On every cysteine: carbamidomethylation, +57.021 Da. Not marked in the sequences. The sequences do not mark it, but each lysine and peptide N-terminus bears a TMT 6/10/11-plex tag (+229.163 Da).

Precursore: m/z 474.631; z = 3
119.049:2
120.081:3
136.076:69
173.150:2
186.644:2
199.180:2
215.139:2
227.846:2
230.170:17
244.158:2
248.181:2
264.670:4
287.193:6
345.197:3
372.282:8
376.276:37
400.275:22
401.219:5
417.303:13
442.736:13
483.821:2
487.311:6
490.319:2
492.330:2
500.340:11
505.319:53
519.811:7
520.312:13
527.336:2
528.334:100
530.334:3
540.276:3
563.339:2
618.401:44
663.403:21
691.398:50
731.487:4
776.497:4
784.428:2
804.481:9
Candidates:
- GLQYLLEK 0.99
Share of listed intensity explained: 83% | Protein match: Beta-crystallin B2 (CRYBB2, P43320) | Precursor neutral mass: 1420.871 Da | Residues the ladder does not order: none
Explained peaks:
376.276  y1 +K
505.319  y2 +E
618.401  y3 +L
731.487  y4 +L
287.193  b1 +G
400.275  b2 +L
528.334  b3 +Q
691.398  b4 +Y
804.481  b5 +L
487.311  y2-H2O
244.158  y2-H2O++
372.282  a2
500.340  a3
663.403  a4
136.076  immonium Y
230.170  tag ion

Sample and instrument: The analysed material came from Homo sapiens. The sample: material: vitreous humor. The digest was prepared with trypsin. The fragmentation method was HCD, and the measurements were made on Orbitrap Exploris 480.